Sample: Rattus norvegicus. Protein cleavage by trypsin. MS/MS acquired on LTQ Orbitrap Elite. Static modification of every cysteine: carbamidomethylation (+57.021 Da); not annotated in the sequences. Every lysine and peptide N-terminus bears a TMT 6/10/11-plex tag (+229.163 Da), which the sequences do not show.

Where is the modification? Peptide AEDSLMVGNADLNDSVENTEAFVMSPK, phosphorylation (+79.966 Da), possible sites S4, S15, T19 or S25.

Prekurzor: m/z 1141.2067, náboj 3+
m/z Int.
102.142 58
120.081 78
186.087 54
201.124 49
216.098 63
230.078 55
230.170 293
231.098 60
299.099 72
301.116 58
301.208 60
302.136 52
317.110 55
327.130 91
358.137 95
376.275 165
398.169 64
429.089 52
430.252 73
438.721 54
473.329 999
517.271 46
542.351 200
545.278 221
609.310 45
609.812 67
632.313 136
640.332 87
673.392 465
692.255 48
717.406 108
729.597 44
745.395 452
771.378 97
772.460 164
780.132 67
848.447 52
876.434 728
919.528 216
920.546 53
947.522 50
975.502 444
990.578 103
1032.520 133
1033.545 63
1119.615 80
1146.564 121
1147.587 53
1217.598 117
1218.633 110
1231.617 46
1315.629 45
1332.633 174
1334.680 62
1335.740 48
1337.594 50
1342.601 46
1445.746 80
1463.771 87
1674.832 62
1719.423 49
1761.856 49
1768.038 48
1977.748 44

Judged by y3 at 640.332 and y4 at 771.378, the fit is to S25 and not to T19. S25 accounts for y3 at 640.332 and y4 at 771.378, which S15 cannot do. The site that agrees with b5 at 745.395, b6 at 876.434 and b7 at 975.502 is S25 and not S4. The modification resides on S25; written in full, AEDSLMVGNADLNDSVENTEAFVMS[Phospho]PK.

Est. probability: 0.99
Fragment matches:
mz,ion
376.275,y1
473.329,y2
640.332,y3
771.378,y4
301.208,b1
430.252,b2
545.278,b3
632.313,b4
745.395,b5
876.434,b6
975.502,b7
1032.520,b8
1146.564,b9
1217.598,b10
1332.633,b11
542.351,y3-H3PO4
673.392,y4-H3PO4
772.460,y5-H3PO4
919.528,y6-H3PO4
990.578,y7-H3PO4
1119.615,y8-H3PO4
1334.680,y10-H3PO4
186.087,internal NA
201.124,internal SL
216.098,internal NT
230.078,internal ND
231.098,internal TE
299.099,internal NDS-H2O
301.116,internal NAD
302.136,internal DSV
317.110,internal NDS
358.137,internal GNAD
120.081,immonium F
230.170,whole tag